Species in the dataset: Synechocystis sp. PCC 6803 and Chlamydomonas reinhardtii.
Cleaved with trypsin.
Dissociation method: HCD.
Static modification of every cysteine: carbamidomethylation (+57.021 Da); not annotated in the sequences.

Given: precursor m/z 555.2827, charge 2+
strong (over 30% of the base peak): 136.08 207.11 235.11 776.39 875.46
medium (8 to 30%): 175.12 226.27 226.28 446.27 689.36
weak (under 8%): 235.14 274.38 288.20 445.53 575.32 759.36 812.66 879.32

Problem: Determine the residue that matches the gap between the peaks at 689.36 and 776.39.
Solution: The distance between the peaks is 87.03, which fits the residue mass of serine (S), 87.03.

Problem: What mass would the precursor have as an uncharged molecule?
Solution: (m/z − 1.00728) × 2 = 1108.551 Da.

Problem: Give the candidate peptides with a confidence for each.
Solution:
  AYVSNESAIR, probability 99%

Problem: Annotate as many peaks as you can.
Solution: imm. Y at 136.08, y1 at 175.12, a2 at 207.11, b2 at 235.11, y2 at 288.20, y4 at 446.27, y5 at 575.32, y6 at 689.36, y7-NH3 at 759.36, y7 at 776.39, y8 at 875.46

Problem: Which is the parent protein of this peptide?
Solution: Ribulose bisphosphate carboxylase small subunit, chloroplastic 1 (RBCS1, P00873, Chlamydomonas reinhardtii), residues 95 to 104 (not unique: other genes encoding it, 1).

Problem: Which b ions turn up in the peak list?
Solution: b2.

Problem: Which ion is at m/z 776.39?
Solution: m/z 776.39 = y7; the last 7 residues (SNESAIR), charge 1+.

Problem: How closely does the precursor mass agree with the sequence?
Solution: From the calculated m/z, 555.2829, an error of -0.4 ppm follows.